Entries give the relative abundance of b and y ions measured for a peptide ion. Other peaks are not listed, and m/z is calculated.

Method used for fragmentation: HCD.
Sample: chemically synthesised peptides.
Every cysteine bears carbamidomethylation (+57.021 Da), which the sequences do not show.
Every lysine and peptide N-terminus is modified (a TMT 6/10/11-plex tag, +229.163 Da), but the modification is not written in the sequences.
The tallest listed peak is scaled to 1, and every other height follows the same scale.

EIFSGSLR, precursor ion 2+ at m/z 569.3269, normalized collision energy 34
175.119 1.00 (y1)
288.203 0.06 (y2)
359.213 0.51 (b1)
375.235 0.02 (y3)
432.257 0.04 (y4)
472.297 0.22 (b2)
519.289 0.07 (y5)
619.365 0.11 (b3)
666.357 0.10 (y6)
706.397 0.06 (b4)
763.419 0.10 (b5)
779.441 0.14 (y7)
850.451 0.24 (b6)
963.535 0.07 (b7)

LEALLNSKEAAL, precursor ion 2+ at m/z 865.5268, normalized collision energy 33
343.254 0.37 (b1)
472.297 0.44 (b2)
543.334 0.31 (b3)
656.418 0.36 (b4)
664.421 0.26 (b8++)
728.942 0.74 (b9++)
760.477 0.08 (y5)
764.461 0.85 (b10++)
769.502 0.24 (b5)
799.980 1.00 (b11++)
847.509 0.15 (y6)
883.545 0.10 (b6)
961.552 0.18 (y7)
970.577 0.03 (b7)
1074.636 0.15 (y8)
1187.720 0.08 (y9)
1258.757 0.10 (y10)
1387.799 0.08 (y11)

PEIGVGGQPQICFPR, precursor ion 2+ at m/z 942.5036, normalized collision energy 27
175.119 0.09 (y1)
272.172 0.26 (y2)
419.240 0.20 (y3)
456.266 0.95 (b2)
569.350 0.89 (b3)
579.271 0.21 (y4)
626.371 0.40 (b4)
692.355 0.06 (y5)
725.440 0.77 (b5)
782.461 0.24 (b6)
839.482 0.17 (b7)
917.466 0.69 (y7)
967.541 1.00 (b8)
1045.525 0.08 (y8)
1102.546 0.15 (y9)
1159.568 0.45 (y10)
1192.652 0.10 (b10)
1258.636 0.13 (y11)
1305.736 0.17 (b11)
1315.658 0.61 (y12)
1428.742 0.27 (y13)
1465.767 0.11 (b12)
1612.835 0.09 (b13)

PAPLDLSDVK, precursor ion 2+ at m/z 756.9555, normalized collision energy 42
327.223 0.10 (b1)
376.276 0.60 (y1)
398.260 1.00 (b2)
475.344 0.94 (y2)
495.313 0.05 (b3)
590.371 0.12 (y3)
608.397 0.08 (b4)
677.403 0.19 (y4)
723.424 0.52 (b5)
790.487 0.25 (y5)
836.508 0.05 (b6)
905.514 0.09 (y6)
923.540 0.03 (b7)
1018.598 0.03 (y7)
1038.567 0.19 (b8)
1115.651 0.22 (y8)
1137.635 0.02 (b9)
1186.688 0.03 (y9)

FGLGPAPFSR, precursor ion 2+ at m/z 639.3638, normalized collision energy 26
175.119 0.36 (y1)
262.151 0.06 (y2)
377.239 0.55 (b1)
434.260 0.22 (b2)
506.272 0.16 (y4)
547.344 0.61 (b3)
604.366 0.37 (b4)
674.362 0.37 (y6)
731.383 0.69 (y7)
772.456 1.00 (b6)
844.468 0.18 (y8)
901.489 0.61 (y9)
1016.577 0.18 (b8)
1103.609 0.28 (b9)

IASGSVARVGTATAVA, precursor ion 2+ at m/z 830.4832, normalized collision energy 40
189.123 0.13 (y2)
343.254 1.00 (b1)
361.208 0.01 (y4)
414.291 0.48 (b2)
486.295 0.15 (b8++)
501.323 0.17 (b3)
535.830 0.02 (b9++)
558.345 0.13 (b4)
564.340 0.02 (b10++)
614.864 0.05 (b11++)
645.377 0.46 (b5)
650.383 0.10 (b12++)
700.907 0.31 (b13++)
736.425 0.26 (b14++)
744.445 0.45 (b6)
785.959 0.09 (b15++)
815.482 0.23 (b7)
845.484 0.04 (y9)
916.521 0.08 (y10)
971.584 0.03 (b8)
1015.589 0.04 (y11)
1102.621 0.07 (y12)
1159.643 0.11 (y13)
1246.675 0.29 (y14)
1317.712 0.45 (y15)
1400.806 0.02 (b13)
1471.843 0.02 (b14)

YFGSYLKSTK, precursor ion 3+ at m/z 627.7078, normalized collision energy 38
376.276 0.60 (y1)
393.234 0.93 (b1)
461.310 0.27 (y4++)
477.323 0.33 (y2)
517.852 0.20 (y5++)
540.302 0.27 (b2)
564.355 0.67 (y3)
597.323 0.13 (b3)
599.384 0.20 (y6++)
642.900 0.20 (y7++)
659.384 0.40 (b7++)
671.411 0.53 (y8++)
684.355 0.20 (b4)
702.900 0.13 (b8++)
744.945 1.00 (y9++)
753.424 0.07 (b9++)
847.419 0.20 (b5)
921.613 0.13 (y4)
960.503 0.13 (b6)

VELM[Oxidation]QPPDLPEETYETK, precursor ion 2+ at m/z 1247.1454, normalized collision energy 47
329.239 0.51 (b1)
376.276 0.20 (y1)
458.281 1.00 (b2)
477.323 0.17 (y2)
571.365 0.37 (b3)
606.366 0.05 (y3)
718.401 0.03 (b4)
769.429 0.05 (y4)
846.459 0.01 (b5)
870.477 0.03 (y5)
999.520 0.01 (y6)
1225.615 0.02 (y8)

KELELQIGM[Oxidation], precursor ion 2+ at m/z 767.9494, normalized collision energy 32
166.053 0.09 (y1)
223.075 0.15 (y2)
336.159 0.06 (y3)
479.802 0.20 (b4++)
536.344 0.21 (b5++)
587.428 0.02 (b1)
600.374 1.00 (b6++)
656.916 0.28 (b7++)
685.426 0.16 (b8++)
716.471 0.03 (b2)
829.555 0.03 (b3)
958.597 0.13 (b4)
1071.681 0.12 (b5)
1199.740 0.16 (b6)
1312.824 0.03 (b7)
1369.846 0.01 (b8)

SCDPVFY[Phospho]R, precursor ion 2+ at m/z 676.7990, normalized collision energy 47
175.119 0.74 (y1)
317.202 0.26 (b1)
418.149 0.14 (y2)
477.233 0.22 (b2)
565.217 0.10 (y3)
592.260 1.00 (b3)
664.285 0.02 (y4)
689.313 0.11 (b4)
761.338 0.58 (y5)
788.381 0.06 (b5)